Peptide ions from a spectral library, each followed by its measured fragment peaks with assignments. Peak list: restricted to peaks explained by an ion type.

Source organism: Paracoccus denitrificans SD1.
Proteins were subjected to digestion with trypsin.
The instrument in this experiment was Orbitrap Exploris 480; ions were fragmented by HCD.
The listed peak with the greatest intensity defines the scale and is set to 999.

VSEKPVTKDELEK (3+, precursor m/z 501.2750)
```text
{129.1024, 999} (y(1)-H2O)
{130.0861, 96} (y(1)-NH3)
{147.1127, 140} (y(1))
{159.1130, 171} (a(2))
{187.1076, 108} (b(2))
{189.0879, 43} (int(SE-CO))
{217.0813, 40} (int(SE))
{258.1447, 47} (y(2)-H2O)
{468.2533, 115} (y(12)+++)
{468.5867, 132} (y(12)+++ iso1)
{529.7888, 235} (y(9)++)
{593.8369, 105} (y(10)++)
{594.3386, 113} (y(10)++ iso1)
{633.3027, 108} (y(5))
{640.3597, 28} (b(6))
{649.3539, 36} (y(11)-H2O++)
{658.3572, 98} (y(11)++)
{692.8630, 33} (y(12)-H2O++)
{701.8746, 444} (y(12)++)
{761.4010, 48} (y(6))
{862.4481, 107} (y(7))
{1040.5576, 39} (y(9)-H2O)
{1058.5732, 388} (y(9))
```
Match probability: 99%

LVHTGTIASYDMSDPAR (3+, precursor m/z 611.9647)
```text
{136.0756, 850} (imm(Y))
{157.1333, 76} (int(IA-CO))
{175.1184, 370} (y(1))
{185.1281, 195} (int(IA))
{223.1076, 168} (int(SY-CO))
{251.1019, 158} (int(SY))
{279.0977, 96} (int(YD))
{343.2089, 999} (y(3))
{350.2175, 73} (b(3))
{366.1288, 179} (int(SYD))
{458.2347, 157} (y(4))
{545.2681, 639} (y(5))
{609.3322, 239} (b(6))
{676.3079, 539} (y(6))
{704.4106, 81} (b(7)-H2O)
{722.4196, 175} (b(7))
{791.3327, 668} (y(7))
{793.4592, 291} (b(8))
{862.4757, 263} (b(9)-H2O)
{880.4846, 199} (b(9))
{954.3987, 152} (y(8))
{1041.4247, 220} (y(9))
{1158.5608, 84} (b(11))
```
Match probability: 99%

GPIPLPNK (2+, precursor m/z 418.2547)
```text
{70.0659, 100} (imm(P))
{86.0970, 275} (imm(L/I))
{127.0867, 346} (a(2))
{129.1022, 27} (y(1)-H2O)
{147.1130, 28} (y(1))
{155.0815, 999} (b(2))
{183.1494, 44} (int(PI-CO))
{211.1446, 47} (int(PI))
{212.1030, 82} (int(PN))
{240.1704, 133} (a(3))
{261.1552, 31} (y(2))
{268.1656, 67} (b(3))
{284.6757, 45} (y(5)++)
{340.1980, 40} (y(3)-H2O)
{341.1793, 50} (y(3)-NH3)
{358.2083, 653} (y(3))
{471.2914, 37} (y(4))
{568.3451, 394} (y(5))
{681.4283, 37} (y(6))
```
Match probability: 99%

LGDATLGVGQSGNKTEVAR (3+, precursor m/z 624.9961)
```text
{171.1130, 224} (b(2))
{175.1186, 223} (y(1))
{246.1541, 55} (y(2))
{272.1599, 53} (int(TLG))
{286.1394, 331} (b(3))
{345.1416, 70} (int(GDAT))
{440.2148, 238} (b(5)-H2O)
{458.2195, 67} (b(5))
{573.7970, 454} (y(11)++)
{623.3304, 191} (y(12)++)
{643.3285, 61} (y(13)-NH3++)
{651.8415, 999} (y(13)++)
{703.4160, 63} (y(6))
{708.3832, 645} (y(14)++)
{758.9113, 288} (y(15)++)
{794.4283, 171} (y(16)++)
{843.4288, 263} (y(17)-NH3++)
{851.9326, 131} (y(17)++)
{871.9389, 64} (y(18)-NH3++)
{874.4720, 170} (y(8))
{880.4499, 410} (y(18)++)
{961.5038, 223} (y(9))
{1146.5834, 272} (y(11))
{1302.6697, 59} (y(13))
```
Match probability: 99%

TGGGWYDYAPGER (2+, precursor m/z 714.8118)
```text
{136.0758, 195} (imm(Y))
{159.0765, 136} (b(2))
{159.0916, 283} (imm(W))
{175.1189, 237} (y(1))
{216.0970, 182} (b(3))
{244.1091, 79} (int(GW))
{251.1023, 170} (int(YD-CO))
{273.1180, 145} (b(4))
{279.0975, 128} (int(YD))
{301.1270, 93} (int(GGW))
{350.1361, 71} (int(DYA))
{458.2354, 658} (y(4))
{529.2733, 347} (y(5))
{622.2607, 65} (b(6))
{692.3362, 518} (y(6))
{807.3611, 654} (y(7))
{970.4258, 999} (y(8))
{1156.4993, 140} (y(9))
{1213.5262, 90} (y(10))
{1270.5476, 90} (y(11))
```
Match probability: 99%

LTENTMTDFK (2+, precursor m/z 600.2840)
```text
{84.0815, 42} (imm(K-NH3))
{86.0970, 999} (imm(L/I))
{102.0555, 86} (imm(E))
{120.0810, 83} (imm(F))
{129.1022, 164} (y(1)-H2O)
{130.0864, 94} (y(1)-NH3)
{147.1128, 136} (y(1))
{187.1440, 434} (a(2))
{197.1277, 175} (b(2)-H2O)
{203.1019, 44} (int(TE-CO))
{213.0865, 46} (int(TE-H2O))
{215.1392, 182} (b(2))
{231.0977, 103} (int(TE))
{294.1811, 288} (y(2))
{326.1698, 103} (b(3)-H2O)
{409.2078, 53} (y(3))
{510.2570, 221} (y(4))
{641.2955, 121} (y(5))
{742.3499, 169} (y(6))
{856.3792, 202} (y(7))
{967.4109, 49} (y(8)-H2O)
{968.4033, 111} (y(8)-NH3)
{985.4281, 367} (y(8))
{1086.4784, 297} (y(9))
```
Match probability: 99%